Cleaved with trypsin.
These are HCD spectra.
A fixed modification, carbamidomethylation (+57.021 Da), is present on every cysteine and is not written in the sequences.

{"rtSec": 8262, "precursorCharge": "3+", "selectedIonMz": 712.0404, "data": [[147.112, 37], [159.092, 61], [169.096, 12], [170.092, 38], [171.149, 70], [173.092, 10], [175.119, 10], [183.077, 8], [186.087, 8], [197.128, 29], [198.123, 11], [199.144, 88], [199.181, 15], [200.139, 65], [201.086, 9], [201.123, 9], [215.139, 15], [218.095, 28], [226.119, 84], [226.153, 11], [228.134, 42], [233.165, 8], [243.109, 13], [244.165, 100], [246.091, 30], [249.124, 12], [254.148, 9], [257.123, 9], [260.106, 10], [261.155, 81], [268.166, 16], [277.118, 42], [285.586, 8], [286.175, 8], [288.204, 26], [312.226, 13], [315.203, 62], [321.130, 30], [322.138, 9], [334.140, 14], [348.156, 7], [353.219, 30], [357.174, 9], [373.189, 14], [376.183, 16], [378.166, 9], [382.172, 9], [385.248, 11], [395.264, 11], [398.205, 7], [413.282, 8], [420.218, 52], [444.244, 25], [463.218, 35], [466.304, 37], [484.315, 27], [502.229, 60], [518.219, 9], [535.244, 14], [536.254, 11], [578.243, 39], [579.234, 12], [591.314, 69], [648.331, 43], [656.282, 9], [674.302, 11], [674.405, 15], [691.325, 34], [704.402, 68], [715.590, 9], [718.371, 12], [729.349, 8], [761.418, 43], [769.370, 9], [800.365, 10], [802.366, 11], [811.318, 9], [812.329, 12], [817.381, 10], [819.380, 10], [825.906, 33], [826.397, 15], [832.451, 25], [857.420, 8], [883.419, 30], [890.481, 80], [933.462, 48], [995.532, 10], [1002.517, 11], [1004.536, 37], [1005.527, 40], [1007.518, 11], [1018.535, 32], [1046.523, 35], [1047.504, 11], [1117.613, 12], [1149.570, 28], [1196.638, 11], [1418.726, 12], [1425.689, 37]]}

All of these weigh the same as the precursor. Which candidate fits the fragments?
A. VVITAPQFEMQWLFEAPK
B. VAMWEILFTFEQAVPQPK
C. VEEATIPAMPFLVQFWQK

A. For the b and y ions, the match counts are 15 for A, 2 for B and 1 for C.

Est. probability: 0.99
What each peak is:
147.11	y_1
159.09	Imm-W
171.15	a_2
199.14	b_2
226.15	y_2-H2O
244.17	y_2
268.17	int(ITA-H2O)
286.18	int(ITA)
312.23	b_3
315.20	y_3
348.16	int(FEA)
373.19	int(PQF)
395.26	b_4-H2O
398.21	int(TAPQ)
413.28	b_4
444.24	y_4
466.30	b_5-H2O
484.32	b_5
502.23	int(PQFE)
591.31	y_5
704.40	y_6
817.38	y_13-NH3++
825.91	y_13++
890.48	y_7
1018.54	y_8
1149.57	y_9
1425.69	y_11
Further peaks fit a co-eluting peptide: NIEEGGSLTIIATALIDTGSR, charge 3, m/z 711.05; its peaks: y_1 175.12, b_2 228.13, y_4 420.22, y_5 535.24, y_6 648.33, y_7 761.42, y_8 832.45, y_10 1004.54